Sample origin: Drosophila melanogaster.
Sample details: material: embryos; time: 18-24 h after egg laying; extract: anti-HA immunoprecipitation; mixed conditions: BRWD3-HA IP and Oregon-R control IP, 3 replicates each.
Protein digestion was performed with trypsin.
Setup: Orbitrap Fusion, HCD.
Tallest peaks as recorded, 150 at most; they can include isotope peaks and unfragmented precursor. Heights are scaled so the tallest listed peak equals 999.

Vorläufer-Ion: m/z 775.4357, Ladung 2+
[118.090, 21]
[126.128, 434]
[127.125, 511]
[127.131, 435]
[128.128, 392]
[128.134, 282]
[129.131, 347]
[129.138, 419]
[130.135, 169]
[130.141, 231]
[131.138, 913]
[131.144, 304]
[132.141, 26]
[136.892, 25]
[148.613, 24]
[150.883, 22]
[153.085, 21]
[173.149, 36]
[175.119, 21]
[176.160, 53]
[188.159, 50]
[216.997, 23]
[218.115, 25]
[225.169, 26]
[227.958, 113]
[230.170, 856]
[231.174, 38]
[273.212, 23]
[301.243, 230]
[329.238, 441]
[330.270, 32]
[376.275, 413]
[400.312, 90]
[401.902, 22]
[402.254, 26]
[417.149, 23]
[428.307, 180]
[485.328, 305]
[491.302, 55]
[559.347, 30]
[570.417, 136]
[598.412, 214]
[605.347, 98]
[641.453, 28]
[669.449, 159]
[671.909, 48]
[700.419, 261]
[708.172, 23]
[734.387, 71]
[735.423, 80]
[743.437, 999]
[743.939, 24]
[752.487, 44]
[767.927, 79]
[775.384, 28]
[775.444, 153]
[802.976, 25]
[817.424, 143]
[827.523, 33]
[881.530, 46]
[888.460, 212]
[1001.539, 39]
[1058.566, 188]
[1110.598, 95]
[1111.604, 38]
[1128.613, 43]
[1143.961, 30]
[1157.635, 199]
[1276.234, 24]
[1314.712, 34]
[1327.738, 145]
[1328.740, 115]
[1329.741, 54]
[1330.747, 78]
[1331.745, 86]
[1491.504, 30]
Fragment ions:
376.275 y1 +K[TMT6plex]
491.302 y2 +D
605.347 y3 +N
734.387 y4 +E
329.238 b1 +[TMT6plex]-V
428.307 b2 +V
485.328 b3 +G
598.412 b4 +I
669.449 b5 +A
817.424 y5-CH4SO
888.460 y6-CH4SO
1001.539 y7-CH4SO
1058.566 y8-CH4SO
1157.635 y9-CH4SO
752.487 b6-CH4SO
881.530 b7-CH4SO
1110.598 b9-CH4SO
301.243 a1
400.312 a2
570.417 a4
641.453 a5
743.437 p-CH4SO++
230.170 intact tag
126.128 tag reporter
127.125 tag reporter
127.131 tag reporter
128.128 tag reporter
128.134 tag reporter
129.131 tag reporter
129.138 tag reporter
130.135 tag reporter
130.141 tag reporter
131.138 tag reporter
131.144 tag reporter
132.141 tag reporter M+1
231.174 intact tag M+1
743.939 p-CH4SO++ M+1
1111.604 b9-CH4SO M+1
Ranking:
  [TMT6plex]-VVGIAM[Oxidation]ENDK[TMT6plex]	confident, 99%
Molecular formula: C61[13C]8H118N14[15N]2O21S
Monoisotopic mass: 1548.8587 Da
Precursor mass error: -1.2 ppm
Share of listed intensity explained: 83%
Bond coverage: 9 of 9
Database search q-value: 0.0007
Protein match: Spectrin beta chain (beta-Spec, Q00963)
Neutral mass: 1548.857 Da